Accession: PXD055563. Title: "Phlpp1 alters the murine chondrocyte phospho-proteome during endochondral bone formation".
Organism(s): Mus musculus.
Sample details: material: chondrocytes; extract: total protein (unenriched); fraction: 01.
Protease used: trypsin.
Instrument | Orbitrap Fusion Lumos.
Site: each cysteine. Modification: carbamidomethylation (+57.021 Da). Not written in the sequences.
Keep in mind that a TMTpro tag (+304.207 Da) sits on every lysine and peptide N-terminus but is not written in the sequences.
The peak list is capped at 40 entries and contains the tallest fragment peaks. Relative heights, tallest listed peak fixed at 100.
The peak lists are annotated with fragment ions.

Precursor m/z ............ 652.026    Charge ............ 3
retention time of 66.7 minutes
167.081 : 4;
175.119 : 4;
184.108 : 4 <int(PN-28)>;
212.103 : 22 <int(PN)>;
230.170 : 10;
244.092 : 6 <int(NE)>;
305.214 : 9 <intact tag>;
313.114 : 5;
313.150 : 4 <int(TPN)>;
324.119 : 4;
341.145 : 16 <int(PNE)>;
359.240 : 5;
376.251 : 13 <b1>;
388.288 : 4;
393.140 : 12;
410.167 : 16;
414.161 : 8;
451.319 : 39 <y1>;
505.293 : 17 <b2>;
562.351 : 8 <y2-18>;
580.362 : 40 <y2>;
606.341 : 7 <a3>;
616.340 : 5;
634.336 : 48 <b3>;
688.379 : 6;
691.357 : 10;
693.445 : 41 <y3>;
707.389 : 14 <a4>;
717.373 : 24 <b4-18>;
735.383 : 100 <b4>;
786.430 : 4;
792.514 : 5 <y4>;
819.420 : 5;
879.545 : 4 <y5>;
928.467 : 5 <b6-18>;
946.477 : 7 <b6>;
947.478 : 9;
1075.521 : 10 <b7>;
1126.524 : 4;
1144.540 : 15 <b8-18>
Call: AEETPNESVLEK
ID confidence: firm, 99%
PTMs: only the fixed ones
Formula: C72[13C]14H142N16[15N]4O30
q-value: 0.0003
From protein: Nuclear autoantigenic sperm protein (Nasp, Q99MD9)
Location: 476-487